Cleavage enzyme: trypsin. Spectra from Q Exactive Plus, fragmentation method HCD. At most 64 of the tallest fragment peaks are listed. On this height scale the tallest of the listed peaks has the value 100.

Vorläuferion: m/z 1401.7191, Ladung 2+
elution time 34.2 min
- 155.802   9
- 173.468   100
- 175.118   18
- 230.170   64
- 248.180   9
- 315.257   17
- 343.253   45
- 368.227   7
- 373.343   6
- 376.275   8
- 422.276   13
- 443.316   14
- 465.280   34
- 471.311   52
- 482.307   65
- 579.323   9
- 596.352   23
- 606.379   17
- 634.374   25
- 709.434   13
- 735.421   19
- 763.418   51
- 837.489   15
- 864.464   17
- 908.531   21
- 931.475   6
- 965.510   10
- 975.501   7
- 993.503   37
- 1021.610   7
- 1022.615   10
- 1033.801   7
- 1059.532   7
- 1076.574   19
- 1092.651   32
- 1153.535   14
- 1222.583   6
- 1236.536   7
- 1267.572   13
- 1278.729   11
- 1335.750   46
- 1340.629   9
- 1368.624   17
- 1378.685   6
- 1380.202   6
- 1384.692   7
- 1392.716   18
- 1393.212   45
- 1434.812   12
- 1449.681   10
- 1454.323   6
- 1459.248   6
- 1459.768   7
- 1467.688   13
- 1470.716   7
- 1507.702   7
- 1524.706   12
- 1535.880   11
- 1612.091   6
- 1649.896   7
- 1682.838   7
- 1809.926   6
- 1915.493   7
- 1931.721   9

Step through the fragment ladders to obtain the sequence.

The precursor at m/z 1401.7191, charge 2+, has a neutral mass of 2801.424 Da.

The y series is read from the C-terminus and starts from water plus a proton (19.018):
y1 175.118: +156.100 = R
y 482.307: +307.189 = a gap of unknown composition
y 596.352: +114.045 = N
y 709.434: +113.082 = L/I
y 837.489: +128.055 = Q
y 908.531: +71.042 = A
y 1021.610: +113.079 = L/I
y 1092.651: +71.041 = A
y 1278.729: +186.078 = W
y 1335.750: +57.021 = G
y 1434.812: +99.062 = V
y 1649.896: +215.084 = possibly N + T, or Q + S (order not shown)
y 1809.926: +160.030 = C(+57.02)
Beyond the last y ion, up to the whole peptide (MH+): 992.50 = a gap of unknown composition

b ladder, read from the N-terminal end, beginning with a proton (1.007):
b1 343.253: +342.246 = L/I with the terminal +229.16
b2 471.311: +128.058 = Q
b3 634.374: +163.063 = Y
b4 763.418: +129.044 = E
b5 864.464: +101.046 = T
b6 993.503: +129.039 = E
b7 1153.535: +160.032 = C(+57.02)
b8 1267.572: +114.037 = N
b9 1368.624: +101.052 = T
b10 1467.688: +99.064 = V
b11 1524.706: +57.018 = G

Sequence with mass gaps: [TMT6plex]-LQYETEC[Carbamidomethyl]NTVGWALAQLN[307.189]R. L = Leu or Ile.

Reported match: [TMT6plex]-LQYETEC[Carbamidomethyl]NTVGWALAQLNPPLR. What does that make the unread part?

PPL accounts for the 307.189 gap (calc. 307.190).
The whole peptide comes to 2801.437 Da, against 2801.424 measured.

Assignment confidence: confident
Ion assignments: 482.307 y4+, 230.170 intact tag, 471.311 b2+, 763.418 b4+, 1335.750 y12+, 1393.212 p-NH3++, 343.253 b1+, 993.503 b6+, 465.280 y4-NH3+, 1092.651 y10+, 634.374 b3+, 596.352 y5+, 908.531 y8+, 735.421 a4+, 1392.716 p-H2O++, 175.118 y1+, 315.257 a1+, 864.464 b5+, 1368.624 b9+, 606.379 a3+, 837.489 y7+, 443.316 a2+, 1153.535 b7+, 1467.688 b10+, 1267.572 b8+, 709.434 y6+, 1524.706 b11+, 1434.812 y13+, 1278.729 y11+, 1535.880 y14+, 965.510 a6+, 1449.681 b10-H2O+, 579.323 y5-NH3+, 1340.629 a9+, 1021.610 y9+, 1649.896 y15+, 1507.702 b11-NH3+, 368.227 y3-NH3+, 975.501 b6-H2O+, 1809.926 y16+